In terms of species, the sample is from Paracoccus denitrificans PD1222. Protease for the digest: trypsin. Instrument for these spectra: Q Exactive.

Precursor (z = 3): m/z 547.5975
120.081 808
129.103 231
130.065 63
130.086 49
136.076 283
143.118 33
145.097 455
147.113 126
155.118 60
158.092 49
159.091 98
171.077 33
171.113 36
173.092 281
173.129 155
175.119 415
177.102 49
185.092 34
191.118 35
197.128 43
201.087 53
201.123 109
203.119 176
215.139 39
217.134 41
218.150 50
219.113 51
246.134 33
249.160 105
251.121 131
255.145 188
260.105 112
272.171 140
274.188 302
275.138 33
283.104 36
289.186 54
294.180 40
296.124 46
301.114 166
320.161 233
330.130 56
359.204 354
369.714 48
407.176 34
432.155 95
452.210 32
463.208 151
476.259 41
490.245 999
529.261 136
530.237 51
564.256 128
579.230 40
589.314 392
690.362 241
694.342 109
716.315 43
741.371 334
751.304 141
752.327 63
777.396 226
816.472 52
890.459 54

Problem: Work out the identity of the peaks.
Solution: 175.119: y1+ | 272.171: y2+ | 359.204: y3+ | 490.245: y4+ | 589.314: y5+ | 690.362: y6+ | 777.396: y7+ | 173.092: b2+ | 320.161: b3+ | 751.304: b7+ | 158.092: y1-NH3+ | 255.145: y2-NH3+ | 145.097: a2+ | 173.129: internal LS-CO | 185.092: internal SP | 191.118: internal AF-CO | 201.123: internal LS | 219.113: internal AF | 260.105: internal MQ | 301.114: internal QGD | 407.176: internal FMQ | 432.155: internal MQGD | 120.081: immonium F

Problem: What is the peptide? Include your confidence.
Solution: TAFMQGDLSTVMSPR (firm)

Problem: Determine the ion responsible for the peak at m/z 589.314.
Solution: m/z 589.314 represents y5+, namely the last 5 residues (VMSPR), charge 1+.

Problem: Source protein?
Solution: Cobaltochelatase subunit CobS (Pden_2189, A1B437), residues 253 to 267.

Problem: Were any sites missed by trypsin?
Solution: None.

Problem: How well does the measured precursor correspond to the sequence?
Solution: Referenced to the computed m/z of 547.5972, the error is +0.5 ppm.